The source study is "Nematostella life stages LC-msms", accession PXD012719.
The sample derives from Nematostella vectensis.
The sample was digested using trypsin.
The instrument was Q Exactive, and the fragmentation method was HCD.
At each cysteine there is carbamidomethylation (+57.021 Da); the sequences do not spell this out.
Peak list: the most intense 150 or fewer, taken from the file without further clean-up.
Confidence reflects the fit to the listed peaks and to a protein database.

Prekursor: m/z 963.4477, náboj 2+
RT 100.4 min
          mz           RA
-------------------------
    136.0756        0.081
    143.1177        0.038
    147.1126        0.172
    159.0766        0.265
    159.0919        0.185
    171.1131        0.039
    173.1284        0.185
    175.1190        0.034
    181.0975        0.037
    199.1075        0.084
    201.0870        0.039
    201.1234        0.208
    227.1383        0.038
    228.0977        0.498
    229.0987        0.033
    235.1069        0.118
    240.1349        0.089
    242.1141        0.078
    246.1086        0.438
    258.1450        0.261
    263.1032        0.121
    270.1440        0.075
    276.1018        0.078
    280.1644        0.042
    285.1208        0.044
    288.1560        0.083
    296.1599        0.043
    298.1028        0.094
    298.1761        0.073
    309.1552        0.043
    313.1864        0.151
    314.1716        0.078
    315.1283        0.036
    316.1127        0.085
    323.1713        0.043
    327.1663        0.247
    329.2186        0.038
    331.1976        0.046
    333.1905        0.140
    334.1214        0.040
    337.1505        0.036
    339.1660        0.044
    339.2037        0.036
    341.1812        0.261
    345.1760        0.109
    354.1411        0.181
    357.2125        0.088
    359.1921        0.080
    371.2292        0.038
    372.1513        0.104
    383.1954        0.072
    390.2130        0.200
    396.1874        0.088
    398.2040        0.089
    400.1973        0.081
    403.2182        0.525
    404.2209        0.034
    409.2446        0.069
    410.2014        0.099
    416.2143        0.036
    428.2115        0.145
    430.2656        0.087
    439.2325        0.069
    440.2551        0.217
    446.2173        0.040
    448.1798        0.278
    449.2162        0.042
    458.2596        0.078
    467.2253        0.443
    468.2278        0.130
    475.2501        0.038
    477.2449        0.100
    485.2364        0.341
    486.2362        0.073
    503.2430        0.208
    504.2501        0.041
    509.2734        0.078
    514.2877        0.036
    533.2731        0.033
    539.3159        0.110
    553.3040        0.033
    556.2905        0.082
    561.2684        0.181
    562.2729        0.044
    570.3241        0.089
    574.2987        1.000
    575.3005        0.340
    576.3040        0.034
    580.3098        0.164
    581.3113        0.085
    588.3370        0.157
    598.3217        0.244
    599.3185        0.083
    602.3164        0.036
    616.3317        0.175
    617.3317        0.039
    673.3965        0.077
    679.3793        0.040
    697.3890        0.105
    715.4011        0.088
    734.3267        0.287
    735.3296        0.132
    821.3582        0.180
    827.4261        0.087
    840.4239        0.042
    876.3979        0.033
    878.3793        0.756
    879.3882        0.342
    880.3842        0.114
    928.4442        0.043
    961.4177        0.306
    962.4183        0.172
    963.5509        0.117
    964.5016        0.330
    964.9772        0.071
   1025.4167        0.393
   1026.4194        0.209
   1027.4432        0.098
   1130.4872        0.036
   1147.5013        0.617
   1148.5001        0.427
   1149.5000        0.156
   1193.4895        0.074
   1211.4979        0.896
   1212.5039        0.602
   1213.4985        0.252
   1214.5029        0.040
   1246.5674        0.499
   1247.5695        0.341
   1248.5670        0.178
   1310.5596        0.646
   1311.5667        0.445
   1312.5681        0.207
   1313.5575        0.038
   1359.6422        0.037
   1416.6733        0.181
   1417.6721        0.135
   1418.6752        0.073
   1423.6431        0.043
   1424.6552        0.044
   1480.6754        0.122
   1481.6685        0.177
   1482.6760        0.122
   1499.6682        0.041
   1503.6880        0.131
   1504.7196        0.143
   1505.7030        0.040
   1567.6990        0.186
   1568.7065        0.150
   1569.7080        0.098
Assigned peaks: 147.1126 (y1 +K), 333.1905 (y2 +W), 390.2130 (y3 +G), 477.2449 (y4 +S), 574.2987 (y5 +P), 734.3267 (y6 +C), 821.3582 (y7 +S), 878.3793 (y8 +G), 1025.4167 (y9 +M[+15.9949]), 1211.4979 (y10 +W), 1310.5596 (y11 +V), 1423.6431 (y12 +I), 1480.6754 (y13 +G), 1567.6990 (y14 +S), 159.0766 (b2 +SA), 246.1086 (b3 +S), 359.1921 (b4 +L), 446.2173 (b5 +S), 503.2430 (b6 +G), 616.3317 (b7 +I), 715.4011 (b8 +V), 556.2905 (y5-18), 961.4177 (y9-64), 1147.5013 (y10-64), 1193.4895 (y10-18), 1246.5674 (y11-64), 1359.6422 (y12-64), 1416.6733 (y13-64), 228.0977 (b3-18), 341.1812 (b4-18), 428.2115 (b5-18), 485.2364 (b6-18), 598.3217 (b7-18), 697.3890 (b8-18), 331.1976 (a4), 475.2501 (a6), 588.3370 (a7), 143.1177 (internal-GI-28), 171.1131 (internal-GI), 173.1284 (internal-SL-28), 201.1234 (internal-SL), 240.1349 (internal-LSG-18), 242.1141 (internal-PSG), 258.1450 (internal-LSG), 270.1440 (internal-SLS-18), 288.1560 (internal-SLS), 334.1214 (internal-WM[+15.9949]), 345.1760 (internal-SLSG), 357.2125 (internal-SGIV), 371.2292 (internal-LSGI), 159.0919 (immonium W), 229.0987 (b3-18 M+1), 486.2362 (b6-18 M+1), 504.2501 (b6 M+1), 575.3005 (y5 M+1), 576.3040 (y5 M+2), 617.3317 (b7 M+1), 735.3296 (y6 M+1), 879.3882 (y8 M+1), 880.3842 (y8 M+2), 962.4183 (y9-64 M+1), 1026.4194 (y9 M+1), 1148.5001 (y10-64 M+1), 1149.5000 (y10-64 M+2), 1212.5039 (y10 M+1), 1213.4985 (y10 M+2), 1214.5029 (y10 M+3), 1247.5695 (y11-64 M+1), 1248.5670 (y11-64 M+2), 1311.5667 (y11 M+1), 1312.5681 (y11 M+2), 1417.6721 (y13-64 M+1), 1418.6752 (y13-64 M+2), 1424.6552 (y12 M+1), 1481.6685 (y13 M+1), 1482.6760 (y13 M+2), 1568.7065 (y14 M+1), 1569.7080 (y14 M+2)
Best hit: SASLSGIVWM[+15.9949]GSCPSGWK [0.99]
PTMs: oxidation on M10 | Error: -0.2 ppm | Matched intensity: 71% | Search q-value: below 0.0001 | Neutral mass: 1924.881 Da